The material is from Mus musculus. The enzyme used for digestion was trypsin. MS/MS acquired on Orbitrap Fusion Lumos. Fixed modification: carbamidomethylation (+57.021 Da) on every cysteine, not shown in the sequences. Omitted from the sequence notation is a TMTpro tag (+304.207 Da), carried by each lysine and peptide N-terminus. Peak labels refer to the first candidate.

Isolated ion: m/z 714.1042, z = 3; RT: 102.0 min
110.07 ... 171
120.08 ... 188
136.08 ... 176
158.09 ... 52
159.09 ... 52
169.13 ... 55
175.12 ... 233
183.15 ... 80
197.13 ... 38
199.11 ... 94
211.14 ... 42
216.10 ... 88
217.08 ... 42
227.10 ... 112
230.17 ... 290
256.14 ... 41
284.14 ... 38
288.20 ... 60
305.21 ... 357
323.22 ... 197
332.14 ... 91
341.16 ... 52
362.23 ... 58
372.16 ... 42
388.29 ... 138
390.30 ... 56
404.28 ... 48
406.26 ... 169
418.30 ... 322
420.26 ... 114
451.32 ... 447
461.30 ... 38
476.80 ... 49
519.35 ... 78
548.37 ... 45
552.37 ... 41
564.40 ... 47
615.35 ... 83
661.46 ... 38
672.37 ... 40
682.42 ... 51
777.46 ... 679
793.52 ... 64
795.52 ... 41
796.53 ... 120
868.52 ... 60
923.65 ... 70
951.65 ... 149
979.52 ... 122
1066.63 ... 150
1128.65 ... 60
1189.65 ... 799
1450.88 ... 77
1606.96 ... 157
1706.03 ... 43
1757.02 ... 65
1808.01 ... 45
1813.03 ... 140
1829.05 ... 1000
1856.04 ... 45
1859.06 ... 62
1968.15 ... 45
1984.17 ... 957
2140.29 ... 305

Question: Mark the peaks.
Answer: 175.12 (y1); 288.20 (y2); 777.46 (y7); 979.52 (y9); 1189.65 (y11); 406.26 (b1); 519.35 (b2); 951.65 (b3); 682.42 (b7++); 1450.88 (b8); 1606.96 (b10); 1706.03 (b11); 158.09 (y1-NH3); 923.65 (a3); 2140.29 (parent); 120.08 (F immonium); 305.21 (cleaved tag)

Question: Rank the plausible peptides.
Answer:
1) TLKPISDSVGVFLR, probability 99%

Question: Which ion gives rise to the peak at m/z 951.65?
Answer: The signal at m/z 951.65 is annotated b3: the first 3 residues (TLK), charge 1+.

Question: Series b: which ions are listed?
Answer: b1, b2, b3, b7, b8, b10 and b11.

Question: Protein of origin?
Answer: Calcium uniporter protein, mitochondrial (Mcu, Q3UMR5), residues 99 to 112.

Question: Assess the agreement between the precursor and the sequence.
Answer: The mass error is -0.2 ppm, as the calculated m/z is 714.1044.